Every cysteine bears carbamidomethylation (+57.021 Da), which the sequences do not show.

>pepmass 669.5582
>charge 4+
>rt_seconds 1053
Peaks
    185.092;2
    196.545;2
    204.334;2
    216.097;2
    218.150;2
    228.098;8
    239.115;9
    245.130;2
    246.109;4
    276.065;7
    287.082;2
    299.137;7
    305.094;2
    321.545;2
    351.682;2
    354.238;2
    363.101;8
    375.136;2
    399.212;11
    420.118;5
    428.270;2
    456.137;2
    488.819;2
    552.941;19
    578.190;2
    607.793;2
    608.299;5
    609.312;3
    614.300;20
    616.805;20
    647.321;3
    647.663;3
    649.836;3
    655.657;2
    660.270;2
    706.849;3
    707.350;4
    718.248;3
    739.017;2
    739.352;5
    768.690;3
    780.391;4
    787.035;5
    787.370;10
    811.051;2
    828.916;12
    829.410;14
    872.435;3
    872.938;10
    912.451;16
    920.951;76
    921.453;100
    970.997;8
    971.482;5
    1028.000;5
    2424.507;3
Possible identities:
1. SASAGSCDVPSPFNHRPGSHLDSHR (99%)
PTMs: only the fixed ones
Calculated monoisotopic mass: 2674.2055 Da
Bonds covered: 12 of 24
Protein: Drebrin (DBN1, Q16643)
Location: 302-326
Taxon: Homo sapiens
Observed mass: 2674.204 Da
Fragment matches:
mz,ion
399.212,y3
649.836,y11 2+
706.849,y12 2+
780.391,y13 2+
828.916,y14 2+
552.941,y14 3+
872.435,y15 2+
920.951,y16 2+
614.300,y16 3+
647.321,y17 3+
1028.000,y18 2+
739.017,y19 3+
787.035,y21 3+
246.109,b3
609.312,y5-H2O
912.451,y16-NH3 2+
228.098,b3-H2O
299.137,b4-H2O
718.248,b8-H2O
185.092,int. PS
216.097,int. SAG
245.130,int. PF
276.065,int. CD
287.082,int. GSC-H2O
305.094,int. GSC
363.101,int. SCD
375.136,int. CDV
420.118,int. GSCD
707.350,y12 2+ iso1
739.352,y19 3+ iso1
787.370,y21 3+ iso1
921.453,y16 2+ iso1

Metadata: The sample material stems from Homo sapiens. Experimental condition: run type: fraction series; strain: Hep3B; material: cells; health: hepatocellular carcinoma; method: Q Exactive, data-dependent LC-MS/MS; fraction: fraction 6. Fragmentation technique: HCD.